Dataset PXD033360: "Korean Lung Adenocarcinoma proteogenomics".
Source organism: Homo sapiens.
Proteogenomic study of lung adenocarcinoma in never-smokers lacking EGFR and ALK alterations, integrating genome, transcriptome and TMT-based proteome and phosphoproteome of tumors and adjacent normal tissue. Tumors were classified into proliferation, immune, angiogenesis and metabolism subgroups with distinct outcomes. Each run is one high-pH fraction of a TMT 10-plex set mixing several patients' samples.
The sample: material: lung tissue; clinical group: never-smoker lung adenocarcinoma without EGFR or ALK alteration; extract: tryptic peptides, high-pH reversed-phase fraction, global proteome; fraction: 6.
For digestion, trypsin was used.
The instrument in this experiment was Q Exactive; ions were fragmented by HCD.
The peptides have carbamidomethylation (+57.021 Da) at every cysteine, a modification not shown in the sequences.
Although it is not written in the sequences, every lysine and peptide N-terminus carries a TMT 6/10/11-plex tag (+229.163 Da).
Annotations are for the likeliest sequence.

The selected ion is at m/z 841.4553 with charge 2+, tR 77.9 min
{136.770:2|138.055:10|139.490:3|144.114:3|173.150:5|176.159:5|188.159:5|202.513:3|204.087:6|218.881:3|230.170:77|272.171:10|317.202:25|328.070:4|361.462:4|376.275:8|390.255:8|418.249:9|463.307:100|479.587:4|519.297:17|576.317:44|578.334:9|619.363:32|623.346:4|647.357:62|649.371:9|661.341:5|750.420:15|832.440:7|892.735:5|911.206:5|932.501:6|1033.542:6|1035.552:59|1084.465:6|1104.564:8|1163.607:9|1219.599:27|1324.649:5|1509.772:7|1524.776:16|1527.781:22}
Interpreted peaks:
mz,ion
376.28,y1
463.31,y2
578.33,y3
649.37,y4
750.42,y5
1035.55,y8
1163.61,y10
317.20,b1
418.25,b2
519.30,b3
576.32,b4
647.36,b5
1033.54,b9
1104.56,b10
1219.60,b11
390.26,a2
619.36,a5
832.44,parent-H2O++
230.17,intact tag
Suggested sequence: STTGAPSTTADSK
How sure: 99%
Close rivals: nothing close
Modifications: only the fixed ones; Formula: C64[13C]8H122N16[15N]2O27; Mass error: +1.5 ppm; Cleavages seen: 10 of 12; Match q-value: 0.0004; Protein match: E3 ubiquitin-protein ligase HECTD1 (HECTD1, Q9ULT8); Residues whose order the peaks leave open: P6-T8